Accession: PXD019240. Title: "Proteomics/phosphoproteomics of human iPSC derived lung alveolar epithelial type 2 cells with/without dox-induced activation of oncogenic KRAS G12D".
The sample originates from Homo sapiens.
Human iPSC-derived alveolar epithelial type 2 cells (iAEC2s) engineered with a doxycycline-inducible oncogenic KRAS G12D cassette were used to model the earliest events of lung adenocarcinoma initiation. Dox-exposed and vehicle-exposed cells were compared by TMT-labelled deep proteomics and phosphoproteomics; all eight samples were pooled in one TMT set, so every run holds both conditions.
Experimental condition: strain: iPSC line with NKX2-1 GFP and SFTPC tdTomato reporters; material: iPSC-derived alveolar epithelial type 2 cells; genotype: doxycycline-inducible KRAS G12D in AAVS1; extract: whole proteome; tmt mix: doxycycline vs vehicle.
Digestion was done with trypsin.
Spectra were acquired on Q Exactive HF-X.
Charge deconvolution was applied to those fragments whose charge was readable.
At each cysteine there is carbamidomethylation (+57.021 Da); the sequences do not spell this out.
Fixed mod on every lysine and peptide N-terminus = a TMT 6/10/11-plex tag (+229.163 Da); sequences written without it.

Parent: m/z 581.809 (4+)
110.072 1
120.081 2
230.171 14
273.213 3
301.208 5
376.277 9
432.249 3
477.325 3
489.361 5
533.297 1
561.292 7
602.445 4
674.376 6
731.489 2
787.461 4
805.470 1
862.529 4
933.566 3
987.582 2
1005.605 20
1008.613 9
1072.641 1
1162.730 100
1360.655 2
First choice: TVIGCSGFHGDCLTLTK
P(correct): 60%
Close rivals: nothing close
Measured neutral mass: 2323.207 Da
Labelled peaks: 376.277 (y1) | 477.325 (y2) | 1360.655 (b11) | 110.072 (immonium H) | 120.081 (immonium F) | 230.171 (cleaved tag)